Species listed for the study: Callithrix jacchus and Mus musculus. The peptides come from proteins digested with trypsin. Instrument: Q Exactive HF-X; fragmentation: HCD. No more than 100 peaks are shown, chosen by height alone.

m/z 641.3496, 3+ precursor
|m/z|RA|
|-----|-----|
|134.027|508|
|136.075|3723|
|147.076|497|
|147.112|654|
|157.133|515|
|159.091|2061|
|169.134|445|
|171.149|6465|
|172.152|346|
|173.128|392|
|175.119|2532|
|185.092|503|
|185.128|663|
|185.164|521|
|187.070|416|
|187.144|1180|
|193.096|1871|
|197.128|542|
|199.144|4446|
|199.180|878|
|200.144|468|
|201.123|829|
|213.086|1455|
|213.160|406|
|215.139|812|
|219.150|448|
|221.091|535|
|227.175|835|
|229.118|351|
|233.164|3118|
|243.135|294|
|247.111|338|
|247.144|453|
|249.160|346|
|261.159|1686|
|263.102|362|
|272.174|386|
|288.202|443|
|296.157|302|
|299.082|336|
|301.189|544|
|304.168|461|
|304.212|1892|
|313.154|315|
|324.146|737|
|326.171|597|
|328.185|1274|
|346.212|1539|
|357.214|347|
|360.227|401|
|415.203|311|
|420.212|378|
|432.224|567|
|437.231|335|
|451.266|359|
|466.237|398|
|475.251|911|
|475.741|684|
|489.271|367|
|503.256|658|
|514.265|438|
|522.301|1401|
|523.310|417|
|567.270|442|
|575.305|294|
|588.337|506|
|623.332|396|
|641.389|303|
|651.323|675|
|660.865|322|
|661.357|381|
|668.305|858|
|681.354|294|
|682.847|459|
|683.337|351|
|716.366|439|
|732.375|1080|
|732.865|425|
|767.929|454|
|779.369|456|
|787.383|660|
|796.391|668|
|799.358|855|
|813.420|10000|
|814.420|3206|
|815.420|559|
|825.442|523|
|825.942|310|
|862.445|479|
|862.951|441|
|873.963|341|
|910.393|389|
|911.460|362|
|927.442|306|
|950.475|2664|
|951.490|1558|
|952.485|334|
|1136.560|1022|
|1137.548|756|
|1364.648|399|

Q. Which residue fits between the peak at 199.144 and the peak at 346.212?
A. Between the peaks lies a gap of 147.068, matching phenylalanine (F), for which the residue mass is 147.068.

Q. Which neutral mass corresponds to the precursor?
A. The expression (m/z − 1.00728) × 3 evaluates to 1921.027 Da.

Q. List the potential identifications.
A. VVFIVDLWHPNVAGAER
Match confidence: secure, 99%
Runners-up: none

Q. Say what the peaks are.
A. W immonium (159.091) | a2 (171.149) | a2 iso1 (172.152) | y1 (175.119) | int(IV-CO) (185.164) | b2 (199.144) | int(DL-CO) (201.123) | int(IV) (213.160) | int(VF-CO) (219.150) | int(DL) (229.118) | int(FI-CO) (233.164) | int(VF) (247.144) | int(FI) (261.159) | int(WH) (324.146) | int(IVD) (328.185) | b3 (346.212) | int(VFI) (360.227) | y4 (432.224) | int(LWH) (437.231) | int(FIVD) (475.251) | y9^2 (475.741) | y5 (503.256) | int(VDLW) (514.265) | y15^3 (575.305) | b11^2 (660.865) | y12^2 (682.847) | y7 (716.366) | y13^2 (732.375) | y8-NH3 (796.391) | y8 (813.420) | y8 iso1 (814.420) | y8 iso2 (815.420) | y15^2 (862.445) | y15^2 iso1 (862.951) | y9 (950.475) | y10 (1136.560) | y12 (1364.648)